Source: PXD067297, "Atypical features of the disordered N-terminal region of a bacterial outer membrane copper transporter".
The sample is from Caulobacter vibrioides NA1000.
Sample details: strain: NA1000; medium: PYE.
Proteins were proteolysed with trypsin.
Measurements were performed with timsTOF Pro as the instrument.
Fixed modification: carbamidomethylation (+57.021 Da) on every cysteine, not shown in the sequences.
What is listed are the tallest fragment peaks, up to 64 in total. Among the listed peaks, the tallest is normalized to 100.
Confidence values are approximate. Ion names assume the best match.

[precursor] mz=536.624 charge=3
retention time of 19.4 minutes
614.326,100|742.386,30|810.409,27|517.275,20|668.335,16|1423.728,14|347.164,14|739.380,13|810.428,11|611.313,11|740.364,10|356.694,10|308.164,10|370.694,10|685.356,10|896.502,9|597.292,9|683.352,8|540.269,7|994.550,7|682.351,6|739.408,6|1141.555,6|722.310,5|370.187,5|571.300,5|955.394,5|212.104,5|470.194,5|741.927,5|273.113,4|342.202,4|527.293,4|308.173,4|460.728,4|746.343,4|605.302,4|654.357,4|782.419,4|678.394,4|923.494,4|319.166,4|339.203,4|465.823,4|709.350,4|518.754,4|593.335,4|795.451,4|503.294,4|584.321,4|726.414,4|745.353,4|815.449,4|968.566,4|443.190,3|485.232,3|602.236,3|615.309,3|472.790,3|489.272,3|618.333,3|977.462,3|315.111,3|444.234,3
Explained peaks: 347.164 = y3, 517.275 = y5, 614.326 = y6, 685.356 = y7, 742.386 = y8, 1141.555 = y13, 1423.728 = y16, 339.203 = b4, 795.451 = b9, 923.494 = b11, 994.550 = b12, 597.292 = y6-17, 668.335 = y7-17, 739.380 = y17-17^2
Candidate: LAPGKGEAAAGAPGLGDR
Est. probability: 99%
Alternatives: nothing close
Modifications: none
Backbone bonds with an ion: 9 of 17
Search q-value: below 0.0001
Source protein: Ribonuclease R (rnr, A0A0H3CAS2)
Position in protein: 113-130
Measured neutral mass: 1606.850 Da
Order taken from the database: L1-A2, P3-G4, G6-A9, G14-L15, G16-R18